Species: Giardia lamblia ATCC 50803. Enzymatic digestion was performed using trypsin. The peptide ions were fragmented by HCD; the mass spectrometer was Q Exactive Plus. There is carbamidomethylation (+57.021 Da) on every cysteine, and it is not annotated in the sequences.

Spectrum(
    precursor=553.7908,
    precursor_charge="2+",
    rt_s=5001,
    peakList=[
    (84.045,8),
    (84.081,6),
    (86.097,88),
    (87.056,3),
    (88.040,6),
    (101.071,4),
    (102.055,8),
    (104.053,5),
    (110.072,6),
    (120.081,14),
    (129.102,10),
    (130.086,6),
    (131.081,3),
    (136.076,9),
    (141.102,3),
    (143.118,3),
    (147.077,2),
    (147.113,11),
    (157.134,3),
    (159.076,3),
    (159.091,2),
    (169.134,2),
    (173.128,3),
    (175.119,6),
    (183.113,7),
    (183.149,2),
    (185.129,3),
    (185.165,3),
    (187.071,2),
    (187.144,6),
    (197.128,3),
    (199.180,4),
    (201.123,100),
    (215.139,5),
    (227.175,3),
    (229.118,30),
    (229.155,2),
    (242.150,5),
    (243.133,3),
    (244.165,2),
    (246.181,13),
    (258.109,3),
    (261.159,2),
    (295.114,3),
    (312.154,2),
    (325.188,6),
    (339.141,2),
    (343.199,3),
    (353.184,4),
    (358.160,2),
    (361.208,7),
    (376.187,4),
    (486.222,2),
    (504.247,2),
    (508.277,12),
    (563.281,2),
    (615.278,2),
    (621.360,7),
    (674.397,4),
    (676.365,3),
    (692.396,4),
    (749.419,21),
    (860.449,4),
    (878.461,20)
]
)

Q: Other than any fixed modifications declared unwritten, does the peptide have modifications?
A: No reportable modification.

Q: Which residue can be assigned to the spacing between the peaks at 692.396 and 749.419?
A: Spacing 57.023 -> glycine (G), residue mass 57.021.

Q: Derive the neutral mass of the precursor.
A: A neutral mass of 1105.567 Da follows from (m/z − 1.00728) × 2.

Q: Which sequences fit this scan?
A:
  DLEGAIFDVK, 99%

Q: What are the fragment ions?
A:
84.045 → E-H2O immonium
84.081 → K-NH3 immonium
86.097 → L/I immonium
88.040 → a1
102.055 → E immonium
120.081 → F immonium
129.102 → y1-H2O
130.086 → y1-NH3
147.113 → y1
157.134 → AI-CO internal
159.076 → EG-CO internal
185.129 → AI internal
187.071 → EG internal
201.123 → a2
215.139 → LE-CO internal
229.118 → b2
229.155 → y2-NH3
242.150 → GAI internal
243.133 → LE internal
246.181 → y2
258.109 → EGA internal
261.159 → IF internal
343.199 → y3-H2O
358.160 → b3
361.208 → y3
376.187 → IFD internal
486.222 → b5
508.277 → y4
621.360 → y5
692.396 → y6
749.419 → y7
860.449 → y8-H2O
878.461 → y8

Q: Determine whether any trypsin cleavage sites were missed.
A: The peptide contains none.

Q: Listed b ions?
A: b2, b3 and b5.

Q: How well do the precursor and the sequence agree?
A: A theoretical m/z of 553.7900 puts the error at +1.4 ppm.

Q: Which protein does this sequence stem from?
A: Ankyrin repeat protein 1 (GL50803_00103783, A8BVE9, Giardia intestinalis), residues 145 to 154.